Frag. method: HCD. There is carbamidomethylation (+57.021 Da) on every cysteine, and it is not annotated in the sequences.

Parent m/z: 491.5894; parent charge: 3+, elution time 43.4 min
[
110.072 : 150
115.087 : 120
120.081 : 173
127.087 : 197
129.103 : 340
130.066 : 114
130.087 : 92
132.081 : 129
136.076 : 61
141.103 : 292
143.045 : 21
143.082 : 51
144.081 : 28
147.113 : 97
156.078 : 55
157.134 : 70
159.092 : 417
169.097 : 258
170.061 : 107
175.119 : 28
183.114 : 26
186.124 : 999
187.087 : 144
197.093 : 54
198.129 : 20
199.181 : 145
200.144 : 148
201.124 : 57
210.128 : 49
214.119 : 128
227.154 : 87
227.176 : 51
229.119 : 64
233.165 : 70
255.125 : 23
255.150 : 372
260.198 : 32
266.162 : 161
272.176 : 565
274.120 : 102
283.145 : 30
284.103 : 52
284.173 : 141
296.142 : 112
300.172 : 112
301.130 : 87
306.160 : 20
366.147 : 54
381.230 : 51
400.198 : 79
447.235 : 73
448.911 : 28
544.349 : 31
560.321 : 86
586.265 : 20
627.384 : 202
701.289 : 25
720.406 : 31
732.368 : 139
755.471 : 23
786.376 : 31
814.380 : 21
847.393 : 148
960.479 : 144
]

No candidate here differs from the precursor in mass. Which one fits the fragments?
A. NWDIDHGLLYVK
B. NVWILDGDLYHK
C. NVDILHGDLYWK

B, peptide NVWILDGDLYHK. The b and y ions that match come to 2 for A, 9 for B and 2 for C.

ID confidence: firm
Fragment annotation: 110.072 imm(H); 129.103 y1-H2O; 130.087 y1-NH3; 136.076 imm(Y); 147.113 y1; 159.092 imm(W); 186.124 a2; 197.093 b2-NH3; 214.119 b2; 266.162 y2-H2O; 284.173 y2; 400.198 b3; 447.235 y3; 560.321 y4; 732.368 y6; 847.393 y7; 960.479 y8